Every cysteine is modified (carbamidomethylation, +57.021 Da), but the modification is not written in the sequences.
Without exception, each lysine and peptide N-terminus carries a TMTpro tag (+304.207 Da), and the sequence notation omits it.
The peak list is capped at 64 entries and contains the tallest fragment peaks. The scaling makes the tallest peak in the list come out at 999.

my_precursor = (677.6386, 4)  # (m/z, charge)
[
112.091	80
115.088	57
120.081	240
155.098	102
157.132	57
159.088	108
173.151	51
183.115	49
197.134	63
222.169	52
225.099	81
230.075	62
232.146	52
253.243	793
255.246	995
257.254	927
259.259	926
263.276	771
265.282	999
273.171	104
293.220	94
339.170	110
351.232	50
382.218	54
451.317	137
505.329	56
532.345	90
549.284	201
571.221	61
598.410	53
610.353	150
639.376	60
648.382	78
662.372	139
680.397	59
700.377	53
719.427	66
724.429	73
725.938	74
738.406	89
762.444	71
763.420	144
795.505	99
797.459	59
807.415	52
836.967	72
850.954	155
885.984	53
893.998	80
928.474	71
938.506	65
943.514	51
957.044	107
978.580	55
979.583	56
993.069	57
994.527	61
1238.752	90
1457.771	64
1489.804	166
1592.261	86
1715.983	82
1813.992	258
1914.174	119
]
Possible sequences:
1. DELTLDNLTRPQLVALCK [0.90]
Mass error: +0.7 ppm
Explained intensity: 13%
Bond coverage: 9 of 17
Measured neutral mass: 2706.525 Da
Peptide ends: one end was not made by the enzyme
Residues the ladder does not order: D1-E2, L5-R10, P11-Q12, L16-C17
Identified fragments:
* 1813.992 = b13
* 549.284 = b2
* 850.954 = b12++
* 763.420 = b4
* 662.372 = b3
* 451.317 = y1
* 957.044 = b14++
* 738.406 = b10++
* 724.429 = y3
* 1457.771 = b10-H2O

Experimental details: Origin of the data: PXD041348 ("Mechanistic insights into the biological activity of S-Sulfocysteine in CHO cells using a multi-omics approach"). The origin of the sample is Cricetulus griseus. Conditions of this sample: run type: fraction series; strain: CHO-K1 GS; material: cells; extract: tryptic peptides, high pH reversed-phase fraction; fraction: fraction 3. For digestion, trypsin was used. MS used: timsTOF Pro.